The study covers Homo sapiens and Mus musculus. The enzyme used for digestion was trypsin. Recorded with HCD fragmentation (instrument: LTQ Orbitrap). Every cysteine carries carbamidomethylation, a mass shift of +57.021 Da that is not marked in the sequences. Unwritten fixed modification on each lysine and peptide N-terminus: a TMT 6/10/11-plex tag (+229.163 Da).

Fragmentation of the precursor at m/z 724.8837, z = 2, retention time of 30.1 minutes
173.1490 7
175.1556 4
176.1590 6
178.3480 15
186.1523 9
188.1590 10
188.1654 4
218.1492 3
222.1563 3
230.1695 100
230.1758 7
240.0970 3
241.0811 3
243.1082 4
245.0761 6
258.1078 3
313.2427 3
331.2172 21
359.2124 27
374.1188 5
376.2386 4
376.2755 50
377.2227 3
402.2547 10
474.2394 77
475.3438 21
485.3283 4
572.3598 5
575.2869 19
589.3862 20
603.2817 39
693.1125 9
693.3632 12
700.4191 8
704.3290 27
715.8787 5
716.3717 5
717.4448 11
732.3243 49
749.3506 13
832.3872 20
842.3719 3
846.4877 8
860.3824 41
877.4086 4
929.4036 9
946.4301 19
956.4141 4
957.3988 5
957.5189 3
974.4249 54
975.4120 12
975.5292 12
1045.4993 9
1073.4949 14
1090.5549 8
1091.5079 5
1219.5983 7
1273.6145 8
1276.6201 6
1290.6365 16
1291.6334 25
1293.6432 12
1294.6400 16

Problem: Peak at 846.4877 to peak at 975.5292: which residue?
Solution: A residue mass of 129.0426, that of glutamate (E), matches the observed gap of 129.0415.

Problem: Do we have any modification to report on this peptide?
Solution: The answer is no.

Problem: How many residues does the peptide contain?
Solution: It has 8 residues.

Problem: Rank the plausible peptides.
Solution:
* EDEEQNVK [99%]

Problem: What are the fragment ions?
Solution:
  230.1695 intact tag
  240.0970 internal EQ-H2O
  243.1082 internal QN
  245.0761 internal DE
  258.1078 internal EQ
  331.2172 a1
  359.2124 b1
  374.1188 internal DEE
  376.2755 y1
  474.2394 b2
  475.3438 y2
  572.3598 y3-NH3
  575.2869 a3
  589.3862 y3
  603.2817 b3
  700.4191 y4-NH3
  704.3290 a4
  715.8787 precursor-H2O++
  716.3717 precursor-NH3++
  717.4448 y4
  732.3243 b4
  832.3872 a5
  842.3719 b5-H2O
  846.4877 y5
  860.3824 b5
  946.4301 a6
  956.4141 b6-H2O
  957.3988 b6-NH3
  957.5189 y6-H2O
  974.4249 b6
  975.5292 y6
  1045.4993 a7
  1073.4949 b7
  1090.5549 y7

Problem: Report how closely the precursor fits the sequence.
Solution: Since the calculated m/z is 724.8853, the error works out to -2.2 ppm.

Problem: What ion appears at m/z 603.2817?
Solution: The ion b3 accounts for m/z 603.2817: the first 3 residues (EDE), charge 1+.

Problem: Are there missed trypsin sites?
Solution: No site was missed.